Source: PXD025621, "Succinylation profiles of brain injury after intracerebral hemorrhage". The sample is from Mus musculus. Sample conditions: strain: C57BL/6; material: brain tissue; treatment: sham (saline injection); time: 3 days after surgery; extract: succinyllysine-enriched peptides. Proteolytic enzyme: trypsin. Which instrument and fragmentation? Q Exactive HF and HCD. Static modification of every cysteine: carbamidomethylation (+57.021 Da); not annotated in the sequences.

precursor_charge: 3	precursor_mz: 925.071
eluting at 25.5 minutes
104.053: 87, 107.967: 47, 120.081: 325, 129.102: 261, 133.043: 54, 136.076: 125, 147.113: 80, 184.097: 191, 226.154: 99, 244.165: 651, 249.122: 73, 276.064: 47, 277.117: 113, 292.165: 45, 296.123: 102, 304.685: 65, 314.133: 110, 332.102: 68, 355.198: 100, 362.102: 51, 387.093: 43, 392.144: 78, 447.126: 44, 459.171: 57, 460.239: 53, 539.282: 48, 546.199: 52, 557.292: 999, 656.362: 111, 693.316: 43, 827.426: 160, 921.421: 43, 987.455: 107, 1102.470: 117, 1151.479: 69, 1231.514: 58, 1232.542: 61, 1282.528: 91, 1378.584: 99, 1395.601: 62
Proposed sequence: YKDSAQK[Succinyl]DDMIFEDCGNVPSEPK (confidence 99%)
Elemental formula: C117H177N29O45S2; Calculated mass: 2772.1895 Da; Explained intensity: 91%; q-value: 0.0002; Organism: Mus musculus; Neutral mass: 2772.191 Da
Fragment assignments: 104.053 imm M | 120.081 imm F | 129.102 y1-H2O | 133.043 imm C(cam) | 136.076 imm Y | 147.113 y1 | 226.154 y2-H2O | 244.165 y2 | 249.122 int FE-CO | 276.064 int DC | 277.117 int FE | 292.165 b2 | 296.123 int PSE-H2O | 314.133 int PSE | 332.102 int CGN | 355.198 y3-H2O | 362.102 int DDM | 392.144 int FED | 447.126 int DCGN | 459.171 int K[Succinyl]DD | 460.239 y4 | 539.282 y5-H2O | 557.292 y5 | 656.362 y6 | 693.316 b6 | 827.426 y8 | 921.421 b7 | 987.455 y9 | 1102.470 y10 | 1151.479 b9 | 1231.514 y11 | 1282.528 b10 | 1378.584 y12 | 1395.601 b11